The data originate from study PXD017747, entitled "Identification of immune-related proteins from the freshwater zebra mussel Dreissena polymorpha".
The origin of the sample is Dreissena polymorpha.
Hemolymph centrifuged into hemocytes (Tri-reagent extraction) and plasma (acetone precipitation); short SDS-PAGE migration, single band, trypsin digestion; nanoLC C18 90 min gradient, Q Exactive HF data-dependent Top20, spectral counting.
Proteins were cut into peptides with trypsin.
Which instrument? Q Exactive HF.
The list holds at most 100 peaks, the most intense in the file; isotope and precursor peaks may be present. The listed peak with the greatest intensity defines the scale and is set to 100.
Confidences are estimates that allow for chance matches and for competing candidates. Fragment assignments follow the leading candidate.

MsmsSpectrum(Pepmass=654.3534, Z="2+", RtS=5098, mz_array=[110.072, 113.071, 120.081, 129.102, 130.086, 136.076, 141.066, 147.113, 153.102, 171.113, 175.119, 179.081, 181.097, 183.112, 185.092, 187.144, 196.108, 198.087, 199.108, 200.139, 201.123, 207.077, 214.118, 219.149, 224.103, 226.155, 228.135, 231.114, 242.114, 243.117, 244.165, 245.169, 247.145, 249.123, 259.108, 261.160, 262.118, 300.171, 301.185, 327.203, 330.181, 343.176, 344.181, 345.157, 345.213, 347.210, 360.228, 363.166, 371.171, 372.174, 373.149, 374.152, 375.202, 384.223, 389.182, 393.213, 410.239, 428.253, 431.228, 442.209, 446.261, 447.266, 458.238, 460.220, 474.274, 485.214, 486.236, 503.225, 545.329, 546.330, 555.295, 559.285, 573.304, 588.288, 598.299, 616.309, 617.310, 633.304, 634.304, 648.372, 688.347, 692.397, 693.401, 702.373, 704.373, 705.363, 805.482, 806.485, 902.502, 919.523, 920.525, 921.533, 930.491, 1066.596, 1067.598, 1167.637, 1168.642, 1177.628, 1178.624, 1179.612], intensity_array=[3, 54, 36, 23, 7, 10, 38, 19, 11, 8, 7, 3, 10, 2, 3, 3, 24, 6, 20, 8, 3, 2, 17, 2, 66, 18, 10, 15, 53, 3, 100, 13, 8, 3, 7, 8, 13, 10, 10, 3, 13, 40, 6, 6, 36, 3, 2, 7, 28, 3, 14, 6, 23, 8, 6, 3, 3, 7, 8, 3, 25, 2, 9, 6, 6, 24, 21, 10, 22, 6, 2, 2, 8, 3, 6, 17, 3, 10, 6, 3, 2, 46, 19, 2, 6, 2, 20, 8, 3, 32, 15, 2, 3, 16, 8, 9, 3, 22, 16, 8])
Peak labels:
147.113,y(1) +K
244.165,y(2) +P
345.213,y(3) +T
446.261,y(4) +T
545.329,y(5) +V
692.397,y(6) +F
805.482,y(7) +I
919.523,y(8) +N
1066.596,y(9) +F
1167.637,y(10) +T
141.066,b(1) +(+43.01)-P
242.114,b(2) +T
389.182,b(3) +F
503.225,b(4) +N
616.309,b(5) +I
129.102,y(1)-H2O
130.086,y(1)-NH3
226.155,y(2)-H2O
327.203,y(3)-H2O
428.253,y(4)-H2O
902.502,y(8)-NH3
224.103,b(2)-H2O
371.171,b(3)-H2O
485.214,b(4)-H2O
598.299,b(5)-H2O
113.071,a(1)
214.118,a(2)
171.113,int. TP-CO
181.097,int. TP-H2O
183.112,int. VT-H2O
199.108,int. TP
200.139,int. NI-CO
201.123,int. VT
219.149,int. FV-CO
228.135,int. NI
231.114,int. TF-H2O
247.145,int. FV
249.123,int. TF
261.160,int. IF
262.118,int. FN
345.157,int. TFN-H2O
360.228,int. IFV
363.166,int. TFN
375.202,int. FNI
474.274,int. NIFV
120.081,Imm-F
243.117,b(2) iso1
245.169,y(2) iso1
372.174,b(3)-H2O iso1
447.266,y(4) iso1
546.330,y(5) iso1
617.310,b(5) iso1
693.401,y(6) iso1
806.485,y(7) iso1
920.525,y(8) iso1
921.533,y(8) iso2
1067.598,y(9) iso1
1168.642,y(10) iso1
Candidates, best first:
* (+43.01)-PTFNIFVTTPK, strong, 85%
Precursor error: +0.1 ppm
Matched intensity: 74%
Backbone bonds with an ion: 10 of 10
Protein match: L-dopachrome isomerase (DPMN_014726, A0A9D4S3R0)
Protein's organism: Dreissena polymorpha
Neutral mass: 1306.692 Da
Order not shown by the fragments: none